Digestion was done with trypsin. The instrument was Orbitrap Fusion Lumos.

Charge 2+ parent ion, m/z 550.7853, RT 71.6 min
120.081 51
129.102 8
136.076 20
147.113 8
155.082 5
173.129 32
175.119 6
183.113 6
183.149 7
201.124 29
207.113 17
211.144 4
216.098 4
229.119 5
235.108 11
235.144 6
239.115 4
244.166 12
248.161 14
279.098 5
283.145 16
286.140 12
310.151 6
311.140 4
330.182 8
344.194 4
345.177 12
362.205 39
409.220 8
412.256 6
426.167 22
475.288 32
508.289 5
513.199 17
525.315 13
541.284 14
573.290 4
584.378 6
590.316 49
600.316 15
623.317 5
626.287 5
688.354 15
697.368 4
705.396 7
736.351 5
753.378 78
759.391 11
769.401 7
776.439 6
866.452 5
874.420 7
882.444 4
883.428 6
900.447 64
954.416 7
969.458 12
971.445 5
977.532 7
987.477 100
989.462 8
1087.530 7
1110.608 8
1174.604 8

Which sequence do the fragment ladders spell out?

For the precursor at m/z 550.7853 in charge state 2+, the neutral mass is 1099.556 Da.

From the C-terminus, the y series, with water plus one proton (19.018) as its origin:
y1 147.113: +128.095 = K
y2 248.161: +101.048 = T
y3 362.205: +114.044 = N
y4 475.288: +113.083 = L/I
y5 590.316: +115.028 = D
y6 753.378: +163.062 = Y
y7 900.447: +147.069 = F
y8 987.477: +87.030 = S
Whole peptide (MH+) minus the last y ion: 113.09 = L/I

b ladder, starting at 1.007 for a proton, read from the N-terminus:
b2 201.124: +200.117 = a gap, perhaps L/I + S, or T + V
b ion 626.287: +425.163 = an unread stretch

The match is ISFYDINTK (calculated mass 1099.555 Da). Caveat: nothing in these steps tells L from I.

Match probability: 0.99
Annotated peaks: {"immonium F": 120.08, "y1-H2O": 129.10, "immonium Y": 136.08, "y1": 147.11, "a2": 173.13, "b2-H2O": 183.11, "b2": 201.12, "internal SF-CO": 207.11, "internal NT": 216.10, "internal DI": 229.12, "internal SF": 235.11, "y2": 248.16, "internal YD": 279.10, "internal FY-CO": 283.15, "internal FY": 311.14, "b3-H2O": 330.18, "y3-H2O": 344.19, "y3-NH3": 345.18, "y3": 362.21, "internal FYD": 426.17, "y4": 475.29, "internal SFYD": 513.20, "y5-NH3": 573.29, "y5": 590.32, "b5": 626.29, "y6-NH3": 736.35, "y6": 753.38, "y7-H2O": 882.44, "y7-NH3": 883.43, "y7": 900.45, "y8": 987.48}
Probable co-eluting peptide: LGDIYVNDAFGTAHR, charge 3, m/z 550.27; its peaks: y1 175.12, b3 286.14, y5 541.28, y6 688.35, y7 759.39, y8 874.42, y10 1087.53